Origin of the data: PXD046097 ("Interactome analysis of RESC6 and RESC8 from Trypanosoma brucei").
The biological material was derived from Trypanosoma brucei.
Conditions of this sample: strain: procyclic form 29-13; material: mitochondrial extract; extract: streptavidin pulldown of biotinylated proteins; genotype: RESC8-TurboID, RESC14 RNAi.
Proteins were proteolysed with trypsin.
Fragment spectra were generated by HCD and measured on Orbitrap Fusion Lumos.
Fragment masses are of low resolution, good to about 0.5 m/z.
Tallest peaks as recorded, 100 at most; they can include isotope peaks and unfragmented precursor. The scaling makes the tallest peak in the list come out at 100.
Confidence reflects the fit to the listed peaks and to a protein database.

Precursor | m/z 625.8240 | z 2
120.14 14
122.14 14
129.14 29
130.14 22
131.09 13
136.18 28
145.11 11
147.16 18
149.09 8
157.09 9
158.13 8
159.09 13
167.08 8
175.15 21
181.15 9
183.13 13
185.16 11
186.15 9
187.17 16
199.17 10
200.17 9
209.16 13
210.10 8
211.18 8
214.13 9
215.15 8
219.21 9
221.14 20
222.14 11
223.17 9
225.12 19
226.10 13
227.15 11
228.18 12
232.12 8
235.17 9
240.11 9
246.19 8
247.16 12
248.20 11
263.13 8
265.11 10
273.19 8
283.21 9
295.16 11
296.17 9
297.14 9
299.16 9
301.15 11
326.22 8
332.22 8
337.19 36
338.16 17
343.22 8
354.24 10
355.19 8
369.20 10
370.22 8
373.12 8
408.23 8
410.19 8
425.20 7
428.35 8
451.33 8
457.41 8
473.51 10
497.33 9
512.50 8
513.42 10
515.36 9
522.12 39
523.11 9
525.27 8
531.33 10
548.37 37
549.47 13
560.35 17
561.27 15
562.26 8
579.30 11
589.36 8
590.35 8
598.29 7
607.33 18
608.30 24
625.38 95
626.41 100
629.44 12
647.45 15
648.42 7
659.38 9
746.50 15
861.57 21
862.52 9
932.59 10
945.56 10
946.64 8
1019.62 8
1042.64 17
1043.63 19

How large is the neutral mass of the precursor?
In daltons, 1249.633, from (m/z − 1.00728) × 2.

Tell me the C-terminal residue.
Arginine [R].

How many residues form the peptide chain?
Its length is 12 residues.

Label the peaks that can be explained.
- 175.15: y1+ +R
- 451.33: y3+ +LY
- 548.37: y4+ +P
- 647.45: y5+ +V
- 746.50: y6+ +V
- 861.57: y7+ +D
- 932.59: y8+ +A
- 1019.62: y9+ +S
- 145.11: b2+ +SG
- 232.12: b3+ +S
- 531.33: y4-NH3+
- 629.44: y5-H2O+
- 214.13: b3-H2O+
- 301.15: b4-H2O+
- 136.18: immonium Y
- 549.47: y4+ isotope
- 648.42: y5+ isotope
- 862.52: y7+ isotope

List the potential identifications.
SGSSADVVPLYR
Confidence in the match: high, 99%
Close rivals: none